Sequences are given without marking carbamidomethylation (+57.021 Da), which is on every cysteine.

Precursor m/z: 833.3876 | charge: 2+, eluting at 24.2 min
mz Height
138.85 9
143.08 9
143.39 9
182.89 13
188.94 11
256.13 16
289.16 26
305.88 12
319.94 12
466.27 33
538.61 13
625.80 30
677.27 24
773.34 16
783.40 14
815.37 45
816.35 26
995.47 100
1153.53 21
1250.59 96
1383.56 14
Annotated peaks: y4 = 466.27 | y7 +EST = 783.40 | y9 +PD = 995.47 | y11 +GT = 1153.53 | y12 +P = 1250.59 | y12²⁺ = 625.80 | b2 +AA = 143.08 | internal PGT = 256.13
What it could be:
- AAEGSPGTPDESTPPPR (90%)
Mods: none
Theoretical neutral mass: 1664.7642 Da
Error: -2.1 ppm
Matched intensity: 58%
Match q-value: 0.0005
Source protein: LRP chaperone MESD (MESD, Q14696)
Location: 33-49
Taxon: Homo sapiens
Neutral mass: 1664.761 Da
Residues the ladder does not order: E3-S5, G7-T8, P9-D10, E11-T13, P14-R17

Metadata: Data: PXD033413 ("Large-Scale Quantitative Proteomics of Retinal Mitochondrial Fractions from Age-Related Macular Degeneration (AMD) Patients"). The sample under study is from Homo sapiens. Conditions of this sample: material: retinal pigment epithelium, organelle-enriched fraction; clinical group: early AMD (Minnesota Grading System stage 2). The proteins were cleaved with trypsin. The instrument in this experiment was Orbitrap Fusion Lumos.